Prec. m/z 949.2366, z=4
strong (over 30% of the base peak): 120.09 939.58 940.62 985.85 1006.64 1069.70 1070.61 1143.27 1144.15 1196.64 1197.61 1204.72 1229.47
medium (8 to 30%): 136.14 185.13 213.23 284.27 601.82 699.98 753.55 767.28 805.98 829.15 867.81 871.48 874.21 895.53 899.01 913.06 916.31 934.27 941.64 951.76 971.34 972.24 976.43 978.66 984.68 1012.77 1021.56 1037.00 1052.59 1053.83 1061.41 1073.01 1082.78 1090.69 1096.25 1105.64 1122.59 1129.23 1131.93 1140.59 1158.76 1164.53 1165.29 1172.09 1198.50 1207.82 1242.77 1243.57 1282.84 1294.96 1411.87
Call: YSLTYIYTGLSKHVEDVPAFQ[+0.9840]ALGSLNDLQFFR
Estimated confidence: less likely
Next best: YSLTYIYTGLSKHVEDVPAFQALGSLNDLQFFR isolated at M+1 - less likely; YSLTYIYTGLSKHVEDVPAFQALGSLNDLQ[+0.9840]FFR - less likely; YSLTYIYTGLSKHVEDVPAFQALGSLN[+0.9840]DLQFFR - less likely
Measured neutral mass: 3792.917 Da
Fragment annotation (first sequence): y7 = 939.58 | y8 = 1052.59 | y10 = 1196.64 | y16²⁺ = 913.06 | b17²⁺ = 985.85 | b19²⁺ = 1069.70 | b20²⁺ = 1143.27 | b21²⁺ = 1207.82 | y9-NH3 = 1122.59 | y14²⁺ or b22³⁺ = 829.15 | imm F = 120.09 | imm Y = 136.14 | y10 13C = 1197.61

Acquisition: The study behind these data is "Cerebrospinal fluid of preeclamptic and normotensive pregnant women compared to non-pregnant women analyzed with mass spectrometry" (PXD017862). The sample analysed here came from Homo sapiens. Sample details: material: cerebrospinal fluid. Protein cleavage by trypsin. Instrument and fragmentation method: Orbitrap Fusion Lumos, HCD. Fragment tolerance: 0.5 m/z.